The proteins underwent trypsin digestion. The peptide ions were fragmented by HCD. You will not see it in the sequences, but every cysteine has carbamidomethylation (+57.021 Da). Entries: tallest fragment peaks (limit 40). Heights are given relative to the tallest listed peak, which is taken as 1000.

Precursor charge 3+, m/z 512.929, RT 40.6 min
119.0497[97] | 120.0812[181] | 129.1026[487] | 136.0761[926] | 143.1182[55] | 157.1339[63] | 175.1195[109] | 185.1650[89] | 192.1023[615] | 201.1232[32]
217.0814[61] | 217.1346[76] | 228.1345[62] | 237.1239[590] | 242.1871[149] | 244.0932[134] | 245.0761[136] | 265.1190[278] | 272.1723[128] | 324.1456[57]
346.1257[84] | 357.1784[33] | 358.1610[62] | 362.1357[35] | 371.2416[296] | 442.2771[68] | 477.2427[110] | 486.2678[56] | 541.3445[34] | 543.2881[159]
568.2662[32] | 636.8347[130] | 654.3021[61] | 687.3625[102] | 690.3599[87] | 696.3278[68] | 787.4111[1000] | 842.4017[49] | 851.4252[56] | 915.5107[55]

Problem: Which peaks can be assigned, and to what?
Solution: 175.1195 (y1+) | 272.1723 (y2+) | 371.2416 (y3+) | 486.2678 (y4+) | 543.2881 (y5+) | 690.3599 (y6+) | 787.4111 (y7+) | 915.5107 (y8+) | 636.8347 (y11++) | 687.3625 (y12++) | 265.1190 (b2+) | 362.1357 (b3-H2O+) | 237.1239 (a2+) | 217.0814 (internal TD) | 242.1871 (internal LK) | 245.0761 (internal DQ(deam)) | 346.1257 (internal TDQ(deam)) | 358.1610 (internal DQ(deam)L) | 120.0812 (F immonium) | 136.0761 (Y immonium)

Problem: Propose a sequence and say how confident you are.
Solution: YTDQ(deam)LKPFGDVPR
Reliability: 99%

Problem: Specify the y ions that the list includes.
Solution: y1, y2, y3, y4, y5, y6, y7, y8, y11 and y12.

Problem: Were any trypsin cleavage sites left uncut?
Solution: No.

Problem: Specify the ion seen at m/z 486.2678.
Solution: The ion observed at m/z 486.2678 is y4+. It represents the last 4 residues (DVPR), charge 1+.